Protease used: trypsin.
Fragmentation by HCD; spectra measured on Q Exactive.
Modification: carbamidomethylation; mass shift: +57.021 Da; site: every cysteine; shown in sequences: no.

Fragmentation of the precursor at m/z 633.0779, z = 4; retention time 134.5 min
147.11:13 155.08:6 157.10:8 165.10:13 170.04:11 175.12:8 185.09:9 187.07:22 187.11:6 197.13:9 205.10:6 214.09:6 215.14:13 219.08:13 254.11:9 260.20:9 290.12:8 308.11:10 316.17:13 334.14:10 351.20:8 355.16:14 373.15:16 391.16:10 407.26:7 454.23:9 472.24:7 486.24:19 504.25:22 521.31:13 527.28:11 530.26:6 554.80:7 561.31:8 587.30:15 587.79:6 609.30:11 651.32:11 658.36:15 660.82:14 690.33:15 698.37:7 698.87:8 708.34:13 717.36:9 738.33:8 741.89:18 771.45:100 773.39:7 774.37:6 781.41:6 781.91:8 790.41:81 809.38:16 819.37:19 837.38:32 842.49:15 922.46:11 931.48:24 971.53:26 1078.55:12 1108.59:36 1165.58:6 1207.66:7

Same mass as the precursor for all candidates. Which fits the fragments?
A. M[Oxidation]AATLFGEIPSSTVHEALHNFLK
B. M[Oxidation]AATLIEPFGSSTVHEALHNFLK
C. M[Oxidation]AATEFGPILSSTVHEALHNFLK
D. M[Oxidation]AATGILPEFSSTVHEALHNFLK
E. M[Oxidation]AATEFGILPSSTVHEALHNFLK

Answer A: M[Oxidation]AATLFGEIPSSTVHEALHNFLK. Matched b and y ion counts: 22 for A, 18 for B, 17 for C, 17 for D and 20 for E.

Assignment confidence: confident, 99%
Peak identities: 147.11 y1 | 260.20 y2 | 407.26 y3 | 521.31 y4 | 658.36 y5 | 771.45 y6 | 842.49 y7 | 971.53 y8 | 1108.59 y9 | 554.80 y9 2+ | 1207.66 y10 | 698.37 y12 2+ | 741.89 y13 2+ | 790.41 y14 2+ | 527.28 y14 3+ | 219.08 b2 | 290.12 b3 | 391.16 b4 | 504.25 b5 | 651.32 b6 | 708.34 b7 | 837.38 b8 | 781.41 y14-H2O 2+ | 781.91 y14-NH3 2+ | 931.48 y17-NH3 2+ | 155.08 b2-CH4SO | 373.15 b4-H2O | 486.24 b5-H2O | 690.33 b7-H2O | 773.39 b8-CH4SO | 819.37 b8-H2O | 809.38 a8 | 157.10 PS-CO internal | 185.09 PS internal | 187.07 GE internal | 197.13 TL-H2O internal | 205.10 FG internal | 215.14 TL internal | 334.14 FGE internal | 472.24 PSSTV internal | 609.30 PSSTVH internal | 698.87 y12 2+ isotope